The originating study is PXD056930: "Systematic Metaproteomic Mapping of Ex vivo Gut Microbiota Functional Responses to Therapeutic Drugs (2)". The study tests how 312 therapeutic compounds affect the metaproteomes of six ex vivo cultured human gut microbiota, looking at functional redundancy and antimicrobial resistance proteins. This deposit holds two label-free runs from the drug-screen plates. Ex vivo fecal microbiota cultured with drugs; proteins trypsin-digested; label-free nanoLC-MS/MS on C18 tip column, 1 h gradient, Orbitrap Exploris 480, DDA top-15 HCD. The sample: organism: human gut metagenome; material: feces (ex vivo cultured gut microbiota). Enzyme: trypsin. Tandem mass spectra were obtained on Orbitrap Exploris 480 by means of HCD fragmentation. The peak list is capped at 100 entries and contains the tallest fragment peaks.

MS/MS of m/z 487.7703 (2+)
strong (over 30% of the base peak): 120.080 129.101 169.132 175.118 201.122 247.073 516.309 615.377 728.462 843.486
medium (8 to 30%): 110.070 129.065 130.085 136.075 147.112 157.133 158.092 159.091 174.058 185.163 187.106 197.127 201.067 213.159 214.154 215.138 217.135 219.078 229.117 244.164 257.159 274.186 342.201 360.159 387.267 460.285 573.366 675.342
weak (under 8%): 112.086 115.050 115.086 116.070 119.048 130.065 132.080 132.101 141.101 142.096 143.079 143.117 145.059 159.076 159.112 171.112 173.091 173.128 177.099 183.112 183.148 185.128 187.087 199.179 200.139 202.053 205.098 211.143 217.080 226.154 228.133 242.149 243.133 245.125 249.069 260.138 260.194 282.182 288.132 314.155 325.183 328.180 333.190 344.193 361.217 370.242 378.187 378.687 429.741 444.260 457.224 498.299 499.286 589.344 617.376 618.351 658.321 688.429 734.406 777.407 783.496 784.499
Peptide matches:
1. MDIVELVR (firm, 99%)
Calculated mass: 973.5267 Da
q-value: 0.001
Observed mass: 973.526 Da
Order not fixed by the main ion series: none
Peak annotations: 175.118 [y1], 274.186 [y2], 387.267 [y3], 516.309 [y4], 615.377 [y5], 728.462 [y6], 843.486 [y7], 247.073 [b2], 360.159 [b3], 158.092 [y1-NH3], 257.159 [y2-NH3], 370.242 [y3-NH3], 498.299 [y4-H2O], 499.286 [y4-NH3], 219.078 [a2], 185.163 [int(IV-CO)], 201.122 [int(DI-CO)], 213.159 [int(IV)], 215.138 [int(EL-CO)], 229.117 [int(DI)], 243.133 [int(EL)], 342.201 [int(IVE)], 457.224 [int(DIVE)], 112.086 [imm. R-NH3]